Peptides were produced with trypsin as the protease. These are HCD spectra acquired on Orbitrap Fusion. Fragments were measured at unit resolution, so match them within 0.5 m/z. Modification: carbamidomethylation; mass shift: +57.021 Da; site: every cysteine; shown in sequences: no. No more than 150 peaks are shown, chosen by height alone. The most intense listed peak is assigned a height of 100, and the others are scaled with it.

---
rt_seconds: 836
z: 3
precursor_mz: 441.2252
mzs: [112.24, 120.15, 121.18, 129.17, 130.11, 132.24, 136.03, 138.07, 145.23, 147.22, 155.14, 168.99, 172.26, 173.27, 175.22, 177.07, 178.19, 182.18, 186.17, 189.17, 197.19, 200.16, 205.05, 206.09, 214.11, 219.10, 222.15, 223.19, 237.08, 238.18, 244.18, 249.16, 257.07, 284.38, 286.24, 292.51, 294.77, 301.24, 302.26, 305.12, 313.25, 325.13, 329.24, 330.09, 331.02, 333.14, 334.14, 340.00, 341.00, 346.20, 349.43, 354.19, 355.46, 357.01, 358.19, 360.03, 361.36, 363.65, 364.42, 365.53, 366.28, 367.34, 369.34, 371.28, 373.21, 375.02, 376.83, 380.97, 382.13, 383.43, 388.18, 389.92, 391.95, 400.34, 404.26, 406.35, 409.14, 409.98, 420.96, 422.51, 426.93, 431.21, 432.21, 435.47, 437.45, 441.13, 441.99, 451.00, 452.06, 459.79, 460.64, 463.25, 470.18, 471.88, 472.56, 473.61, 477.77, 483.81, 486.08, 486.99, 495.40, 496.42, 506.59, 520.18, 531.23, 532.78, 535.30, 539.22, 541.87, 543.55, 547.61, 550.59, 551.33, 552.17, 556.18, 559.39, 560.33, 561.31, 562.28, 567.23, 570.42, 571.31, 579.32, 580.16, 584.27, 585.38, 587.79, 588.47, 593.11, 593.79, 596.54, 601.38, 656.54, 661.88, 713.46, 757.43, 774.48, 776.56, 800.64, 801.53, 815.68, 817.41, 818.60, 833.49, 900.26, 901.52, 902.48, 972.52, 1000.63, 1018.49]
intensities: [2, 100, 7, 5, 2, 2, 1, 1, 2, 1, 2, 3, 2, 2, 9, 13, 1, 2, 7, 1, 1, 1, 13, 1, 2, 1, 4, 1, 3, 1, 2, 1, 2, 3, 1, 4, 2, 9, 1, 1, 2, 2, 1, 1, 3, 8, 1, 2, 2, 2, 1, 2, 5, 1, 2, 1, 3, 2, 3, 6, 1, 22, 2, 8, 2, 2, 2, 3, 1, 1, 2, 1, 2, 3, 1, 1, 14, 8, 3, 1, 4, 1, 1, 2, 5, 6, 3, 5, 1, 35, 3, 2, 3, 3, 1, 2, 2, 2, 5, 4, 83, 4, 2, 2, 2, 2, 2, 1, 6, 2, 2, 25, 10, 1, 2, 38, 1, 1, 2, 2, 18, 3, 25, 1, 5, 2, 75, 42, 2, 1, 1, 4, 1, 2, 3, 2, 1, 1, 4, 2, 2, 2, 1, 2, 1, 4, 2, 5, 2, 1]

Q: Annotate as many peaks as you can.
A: 175.22 y1 +R, 388.18 y3 +GR, 601.38 y5 +NV, 459.79 y8++ +TSE, 495.40 y9++ +A, 559.39 y10++ +Q, 587.79 y11++ +G, 205.05 b2 +FG, 333.14 b3 +Q, 367.34 y10-H2O+++, 177.07 a2, 409.14 y7++ or b8-H2O++, 550.59 y10-H2O++ or y10-NH3++, 120.15 F immonium

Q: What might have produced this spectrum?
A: FGQATSENVGRR (99%)

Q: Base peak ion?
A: The ion at m/z 120.15 is F immonium, corresponding to the immonium ion of phenylalanine.

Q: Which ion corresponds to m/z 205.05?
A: The m/z 205.05 peak is b2, meaning the first 2 residues (FG), charge 1+.

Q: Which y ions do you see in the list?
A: y1, y3, y5, y8, y9, y10 and y11.

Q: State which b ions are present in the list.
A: b2 and b3.